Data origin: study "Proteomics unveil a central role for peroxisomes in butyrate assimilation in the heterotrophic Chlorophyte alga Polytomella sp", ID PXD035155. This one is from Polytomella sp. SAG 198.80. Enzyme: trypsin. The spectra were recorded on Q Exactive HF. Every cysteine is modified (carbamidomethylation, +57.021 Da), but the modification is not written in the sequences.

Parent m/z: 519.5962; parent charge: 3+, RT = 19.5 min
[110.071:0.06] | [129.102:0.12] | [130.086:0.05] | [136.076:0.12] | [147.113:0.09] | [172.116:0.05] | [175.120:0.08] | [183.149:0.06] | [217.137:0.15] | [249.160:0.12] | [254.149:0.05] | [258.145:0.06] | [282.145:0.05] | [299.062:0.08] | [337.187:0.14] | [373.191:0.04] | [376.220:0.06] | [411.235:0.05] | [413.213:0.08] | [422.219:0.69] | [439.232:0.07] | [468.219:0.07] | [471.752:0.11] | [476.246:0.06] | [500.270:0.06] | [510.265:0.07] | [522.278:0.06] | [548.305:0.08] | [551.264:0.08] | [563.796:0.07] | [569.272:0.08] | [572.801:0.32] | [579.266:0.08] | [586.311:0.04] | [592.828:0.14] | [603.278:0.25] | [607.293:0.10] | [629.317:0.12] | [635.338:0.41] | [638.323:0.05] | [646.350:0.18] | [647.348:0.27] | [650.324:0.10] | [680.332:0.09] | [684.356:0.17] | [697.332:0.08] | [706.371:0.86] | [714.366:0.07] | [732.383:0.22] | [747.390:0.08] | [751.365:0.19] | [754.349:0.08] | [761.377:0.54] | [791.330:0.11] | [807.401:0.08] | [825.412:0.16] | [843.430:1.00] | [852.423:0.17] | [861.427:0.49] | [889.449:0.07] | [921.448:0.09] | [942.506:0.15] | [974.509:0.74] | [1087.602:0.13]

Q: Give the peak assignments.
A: y1 = 147.113; y3 = 376.220; y5 = 548.305; y6 = 635.338; y7 = 706.371; y8 = 843.430; y8^2 = 422.219; y9 = 942.506; y9^2 = 471.752; y10^2 = 522.278; y11^2 = 572.801; y12^2 = 638.323; b3 = 282.145; y1-H2O = 129.102; y1-NH3 = 130.086; y2-NH3 = 258.145; y8-H2O = 825.412; y8-H2O^2 = 413.213; y11-H2O^2 = 563.796; y12-H2O^2 = 629.317; y14-H2O^2 = 714.366; b7-NH3 = 697.332; a3 = 254.149; internal-TTVH = 439.232; immonium H = 110.071

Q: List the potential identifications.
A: [Gln->pyro-Glu]-QGLMTTVHASTATQK (99%)